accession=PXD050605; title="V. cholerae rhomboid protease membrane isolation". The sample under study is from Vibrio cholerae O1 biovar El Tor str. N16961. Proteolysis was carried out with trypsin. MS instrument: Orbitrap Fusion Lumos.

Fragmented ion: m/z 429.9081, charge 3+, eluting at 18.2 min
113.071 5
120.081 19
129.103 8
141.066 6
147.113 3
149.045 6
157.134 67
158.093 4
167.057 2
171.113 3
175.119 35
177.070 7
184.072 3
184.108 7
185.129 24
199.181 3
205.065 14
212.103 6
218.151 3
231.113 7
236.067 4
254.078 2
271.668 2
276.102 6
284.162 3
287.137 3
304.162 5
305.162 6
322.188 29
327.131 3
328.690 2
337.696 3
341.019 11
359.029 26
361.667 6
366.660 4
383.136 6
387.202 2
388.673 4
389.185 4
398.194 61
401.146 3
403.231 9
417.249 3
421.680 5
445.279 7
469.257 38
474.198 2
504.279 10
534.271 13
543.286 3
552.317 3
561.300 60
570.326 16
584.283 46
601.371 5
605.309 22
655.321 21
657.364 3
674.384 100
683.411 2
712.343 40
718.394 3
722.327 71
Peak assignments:
- y1, 175.119
- y2, 304.162
- y3, 403.231
- y4, 534.271
- y5, 605.309
- y6, 718.394
- b6, 570.326
- b7, 683.411
- y1-17, 158.093
- y2-17, 287.137
- b2-18, 141.066
- b6-18, 552.317
Top hit: TGKPSVIAMVER (prob. 90%)
PTMs: none
Chemical formula: C55H98N16O17S
Monoisotopic mass: 1286.7017 Da
Precursor mass error: +0.6 ppm
Intensity explained: 13%
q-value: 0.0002
From protein: Uncharacterized protein (VC_1492, Q9KRZ1)
Protein's organism: Vibrio cholerae
Observed mass: 1286.702 Da
Probably mixed in: M[Oxidation]GADFFR, charge 2, m/z 430.19; its peaks: b2 205.065, b3 276.102, y2 322.188, y3 469.257, y4 584.283, y5 655.321, y6 712.343